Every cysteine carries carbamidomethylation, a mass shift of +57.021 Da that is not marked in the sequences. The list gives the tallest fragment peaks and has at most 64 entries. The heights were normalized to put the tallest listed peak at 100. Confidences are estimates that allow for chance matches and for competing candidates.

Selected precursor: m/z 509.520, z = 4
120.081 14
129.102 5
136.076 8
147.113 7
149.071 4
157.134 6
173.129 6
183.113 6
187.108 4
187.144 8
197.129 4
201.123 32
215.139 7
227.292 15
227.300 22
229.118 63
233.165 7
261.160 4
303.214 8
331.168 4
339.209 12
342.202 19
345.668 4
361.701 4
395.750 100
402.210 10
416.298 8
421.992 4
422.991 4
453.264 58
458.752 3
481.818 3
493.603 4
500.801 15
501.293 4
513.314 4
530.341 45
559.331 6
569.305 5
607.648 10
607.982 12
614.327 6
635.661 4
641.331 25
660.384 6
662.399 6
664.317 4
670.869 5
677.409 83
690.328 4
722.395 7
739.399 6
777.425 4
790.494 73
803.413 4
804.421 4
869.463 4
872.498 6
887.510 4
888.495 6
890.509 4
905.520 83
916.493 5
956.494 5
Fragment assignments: imm F (120.081) | y1-H2O (129.102) | imm Y (136.076) | y1 (147.113) | a2 (187.144) | b2-H2O (197.129) | b2 (215.139) | y2 (303.214) | y5^2 (361.701) | y4 (559.331) | y14^3 (569.305) | y15^3 (607.648) | y15^3 13C (607.982) | y10^2 (614.327) | y16^3 (641.331) | y11^2 (670.869) | y5 (722.395) | y12^2 (739.399) | y6 (869.463) | y7 (956.494)
Leading candidate: ITDVEHITGLSFYQQRK, probability 90%
Modified residues: none
Chemical formula: C91H143N25O28
Monoisotopic mass: 2034.0534 Da
Cleavages seen: 12 of 16
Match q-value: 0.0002
Source protein: Ectonucleotide pyrophosphatase/phosphodiesterase family member 1 (ENPP1, P22413)
Protein positions: 889-905
Observed mass: 2034.051 Da
Stretches of unproven order: V4-E5, T8-L10

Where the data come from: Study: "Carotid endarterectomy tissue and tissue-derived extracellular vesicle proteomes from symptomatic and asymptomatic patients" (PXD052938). The biological source of the sample is Homo sapiens. Carotid endarterectomy specimens from symptomatic and asymptomatic patients were dissected into the maximally diseased plaque zone and adjacent marginal zones. Extracellular vesicles were isolated from each region and profiled by label-free proteomics alongside a subset of intact tissues. The aim is to see how the plaque vesicle proteome differs by symptom status and tissue region. Tissue was pulverised and extracted in RIPA buffer. EVs were isolated by collagenase digestion, size exclusion chromatography and density gradient ultracentrifugation. Digestion used the PreOmics iST kit (Lys-C/trypsin). Label-free LC-MS/MS was run on an Orbitrap Exploris 480. The proteins underwent trypsin digestion. Fragmentation by HCD; spectra measured on Orbitrap Exploris 480.